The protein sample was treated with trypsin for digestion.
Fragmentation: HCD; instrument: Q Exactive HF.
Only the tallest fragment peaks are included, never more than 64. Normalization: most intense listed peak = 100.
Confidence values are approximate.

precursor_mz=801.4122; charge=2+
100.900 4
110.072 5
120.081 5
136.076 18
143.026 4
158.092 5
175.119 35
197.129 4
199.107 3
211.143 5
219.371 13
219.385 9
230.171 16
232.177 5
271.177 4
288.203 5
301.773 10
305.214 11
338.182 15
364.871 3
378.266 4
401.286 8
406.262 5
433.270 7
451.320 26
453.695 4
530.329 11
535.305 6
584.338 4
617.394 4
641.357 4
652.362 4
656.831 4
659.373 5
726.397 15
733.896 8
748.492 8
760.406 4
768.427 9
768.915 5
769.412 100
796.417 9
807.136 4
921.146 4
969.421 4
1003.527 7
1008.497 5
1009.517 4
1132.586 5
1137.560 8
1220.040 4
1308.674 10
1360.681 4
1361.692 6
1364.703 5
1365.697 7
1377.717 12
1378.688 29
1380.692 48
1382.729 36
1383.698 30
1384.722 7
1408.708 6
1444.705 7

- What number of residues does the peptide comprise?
  A total of 10 residues.

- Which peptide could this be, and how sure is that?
  * (+304.21)-TEFNM(+15.99)EEILR [confident, 99%]

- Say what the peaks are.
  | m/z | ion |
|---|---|
| 175.12 | y1+ |
| 288.20 | y2+ |
| 401.29 | y3+ |
| 530.33 | y4+ |
| 659.37 | y5+ |
| 406.26 | b1+ |
| 535.31 | b2+ |
| 796.42 | b4+ |
| 158.09 | y1-NH3+ |
| 271.18 | y2-NH3+ |
| 641.36 | y5-H2O+ |
| 1003.53 | y8-CH4SO+ |
| 1008.50 | b6-CH4SO+ |
| 378.27 | a1+ |
| 768.43 | a4+ |
| 769.41 | parent-CH4SO++ |
| 120.08 | F immonium |
| 305.21 | intact tag |

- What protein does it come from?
  G-patch domain-containing protein (Q9FNN4), residues 286 to 295; the same sequence is also encoded elsewhere (other genes: 3).

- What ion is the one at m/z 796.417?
  The peak at m/z 796.417 is the ion b4+, which here means the first 4 residues (TEFN), charge 1+.

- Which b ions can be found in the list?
  b1, b2 and b4.

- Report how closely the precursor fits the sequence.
  Against the calculated m/z of 801.4119, the error is +0.4 ppm.